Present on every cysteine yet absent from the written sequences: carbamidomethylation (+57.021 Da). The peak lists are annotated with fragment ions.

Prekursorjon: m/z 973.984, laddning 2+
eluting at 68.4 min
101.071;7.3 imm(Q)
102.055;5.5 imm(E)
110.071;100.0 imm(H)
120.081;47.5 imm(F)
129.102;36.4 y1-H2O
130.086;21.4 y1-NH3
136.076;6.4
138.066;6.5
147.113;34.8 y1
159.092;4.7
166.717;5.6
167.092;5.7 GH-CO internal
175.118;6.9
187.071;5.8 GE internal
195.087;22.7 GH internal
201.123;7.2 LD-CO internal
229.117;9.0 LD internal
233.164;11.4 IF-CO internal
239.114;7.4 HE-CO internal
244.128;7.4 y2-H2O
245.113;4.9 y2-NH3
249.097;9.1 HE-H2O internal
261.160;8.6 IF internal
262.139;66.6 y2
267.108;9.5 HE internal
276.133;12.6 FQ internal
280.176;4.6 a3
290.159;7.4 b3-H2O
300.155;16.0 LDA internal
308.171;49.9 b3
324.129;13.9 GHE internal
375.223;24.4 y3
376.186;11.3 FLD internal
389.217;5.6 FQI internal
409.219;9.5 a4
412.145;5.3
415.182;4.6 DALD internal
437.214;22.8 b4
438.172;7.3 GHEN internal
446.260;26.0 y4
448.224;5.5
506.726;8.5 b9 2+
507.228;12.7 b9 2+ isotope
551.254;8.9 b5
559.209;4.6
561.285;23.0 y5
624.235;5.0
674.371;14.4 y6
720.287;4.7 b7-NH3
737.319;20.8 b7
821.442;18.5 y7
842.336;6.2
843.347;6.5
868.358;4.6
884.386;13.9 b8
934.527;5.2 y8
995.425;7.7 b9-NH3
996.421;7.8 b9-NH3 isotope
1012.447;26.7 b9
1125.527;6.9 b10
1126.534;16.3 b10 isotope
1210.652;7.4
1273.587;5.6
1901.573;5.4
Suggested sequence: IGHENGEFQIFLDALDK via the M+1 peak
Probability correct: 90%
Lower-ranked matches: none in contention
Mods: none; Theoretical neutral mass: 1944.9581 Da; Bonds covered: 13 of 16; Source protein: Carbonic anhydrase 3 (CA3, P07451); Protein positions: 149-165; Organism: Homo sapiens; Observed mass: 1945.953 Da (M+1 peak)

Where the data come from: Sample: Homo sapiens. Recorded for this sample: clinical group: histologically normal; time: adult; material: esophagus; extract: SDS-PAGE gel protein fractionation; method: gel fractionation, LTQ Orbitrap Velos; fraction: 07. Proteins were proteolysed with trypsin. Ions fragmented via HCD.